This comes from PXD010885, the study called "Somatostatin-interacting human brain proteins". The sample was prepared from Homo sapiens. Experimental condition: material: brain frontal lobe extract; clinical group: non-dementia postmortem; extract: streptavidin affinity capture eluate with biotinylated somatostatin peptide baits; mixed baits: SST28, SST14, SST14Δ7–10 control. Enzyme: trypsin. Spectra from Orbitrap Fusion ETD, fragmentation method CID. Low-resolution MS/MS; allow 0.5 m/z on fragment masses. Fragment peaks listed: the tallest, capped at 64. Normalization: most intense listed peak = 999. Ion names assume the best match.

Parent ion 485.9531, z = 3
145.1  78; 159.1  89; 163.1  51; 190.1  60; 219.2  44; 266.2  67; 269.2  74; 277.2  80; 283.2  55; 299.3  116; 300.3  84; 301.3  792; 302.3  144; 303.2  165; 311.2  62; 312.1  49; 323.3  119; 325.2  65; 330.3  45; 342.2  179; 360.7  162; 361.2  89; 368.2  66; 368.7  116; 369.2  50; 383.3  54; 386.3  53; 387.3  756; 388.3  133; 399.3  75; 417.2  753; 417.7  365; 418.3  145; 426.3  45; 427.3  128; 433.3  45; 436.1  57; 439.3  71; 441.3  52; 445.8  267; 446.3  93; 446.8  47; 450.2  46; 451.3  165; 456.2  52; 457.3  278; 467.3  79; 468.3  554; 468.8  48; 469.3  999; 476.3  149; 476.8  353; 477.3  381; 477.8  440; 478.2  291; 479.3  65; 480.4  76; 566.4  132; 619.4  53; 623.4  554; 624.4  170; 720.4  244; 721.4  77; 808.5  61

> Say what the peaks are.
b5^2: 311.2
b6^2: 360.7
y4^2: 368.7
b7^2: 417.2
y1-H2O: 433.3
b8^2: 445.8
y1: 451.3
y2: 566.4
y3: 623.4
y3 13C: 624.4
b6: 720.4
b6 13C: 721.4

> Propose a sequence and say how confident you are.
HIEIQVLGDK[iTRAQ8plex]
Assignment confidence: very high, 99%

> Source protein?
Propionyl-CoA carboxylase alpha chain, mitochondrial (PCCA, P05165), residues 269 to 278.

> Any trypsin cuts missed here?
It has none.